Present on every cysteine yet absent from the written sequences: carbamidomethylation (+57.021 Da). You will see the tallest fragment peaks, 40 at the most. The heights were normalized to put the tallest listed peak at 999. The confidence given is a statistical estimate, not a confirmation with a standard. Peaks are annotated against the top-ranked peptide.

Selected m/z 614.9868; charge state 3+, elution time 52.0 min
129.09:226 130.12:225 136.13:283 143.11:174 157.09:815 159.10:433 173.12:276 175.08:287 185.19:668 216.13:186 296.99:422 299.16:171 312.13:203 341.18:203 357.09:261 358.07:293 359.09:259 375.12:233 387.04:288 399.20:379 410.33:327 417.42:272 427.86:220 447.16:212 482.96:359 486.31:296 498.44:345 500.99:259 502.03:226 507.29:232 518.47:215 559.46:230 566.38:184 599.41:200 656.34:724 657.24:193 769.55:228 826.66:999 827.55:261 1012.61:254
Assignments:
157.09	a2 or y1-H2O
159.10	imm W
175.08	y1
185.19	b2
312.13	y2
399.20	y3
486.31	y14^3
498.44	y4
599.41	y5
656.34	y6
657.24	y6 iso1
769.55	y7
826.66	y8
827.55	y8 iso1
1012.61	y9
Shortlist: {"ALTTQSGATWGLGTVSHR": 0.99}
Modified residues: none | Molecular formula: C79H127N25O26 | Theoretical neutral mass: 1841.9384 Da | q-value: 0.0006 | Protein's organism: Fusarium oxysporum | Observed mass: 1841.939 Da | Order taken from the database: A1-L2, Q5-T9

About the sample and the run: Organism: Fusarium oxysporum f. sp. lycopersici 4287. Recorded for this sample: strain: 4287; extract: secreted proteins, 3 kDa cutoff concentrate, in-gel trypsin digest. Proteins were digested with trypsin. For these measurements the instrument was LTQ Orbitrap Elite. MS2 resolution: low (0.5 m/z tolerance).